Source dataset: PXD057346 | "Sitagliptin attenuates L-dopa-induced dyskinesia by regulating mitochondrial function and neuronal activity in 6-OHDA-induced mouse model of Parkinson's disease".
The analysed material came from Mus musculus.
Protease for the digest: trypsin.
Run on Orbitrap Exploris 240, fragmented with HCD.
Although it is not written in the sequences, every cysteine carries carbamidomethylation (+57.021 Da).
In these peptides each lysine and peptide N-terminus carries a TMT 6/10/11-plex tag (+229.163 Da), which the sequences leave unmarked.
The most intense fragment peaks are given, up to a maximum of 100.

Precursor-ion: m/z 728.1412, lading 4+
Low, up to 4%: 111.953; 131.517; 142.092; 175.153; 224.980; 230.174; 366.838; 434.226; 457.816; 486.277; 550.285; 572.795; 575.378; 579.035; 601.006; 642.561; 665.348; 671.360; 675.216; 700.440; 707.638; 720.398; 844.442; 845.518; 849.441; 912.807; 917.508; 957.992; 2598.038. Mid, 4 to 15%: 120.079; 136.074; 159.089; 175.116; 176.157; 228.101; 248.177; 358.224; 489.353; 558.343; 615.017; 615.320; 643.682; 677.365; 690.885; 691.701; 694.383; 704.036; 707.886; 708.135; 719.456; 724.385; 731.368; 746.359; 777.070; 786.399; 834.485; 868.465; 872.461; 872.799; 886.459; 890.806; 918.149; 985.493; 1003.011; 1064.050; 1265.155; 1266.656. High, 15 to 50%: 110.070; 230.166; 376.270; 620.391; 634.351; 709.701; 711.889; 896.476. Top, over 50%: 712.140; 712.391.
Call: QAGEMIREALKNEM[+15.9949]DVMIK
Match confidence: 0.98
PTMs: oxidation on M14; Mass error: -15.0 ppm; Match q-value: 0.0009; Protein match: Inositol monophosphatase 1 (Impa1, O55023); Location: 18-36; Organism: Mus musculus; Neutral mass: 2908.536 Da; Order not fixed by the main ion series: A2-G3, I6-E8, A9-E13
Peak assignments: y1 376.270 | y2 489.353 | y3 620.391 | y4 719.456 | y5 834.485 | b1 358.224 | b3 486.277 | b4 615.320 | b5 746.359 | b8++ 572.795 | b13+++ 643.682 | prec-CH4SO++++ 712.140 | whole tag 230.166 | prec-CH4SO++++ M+1 712.391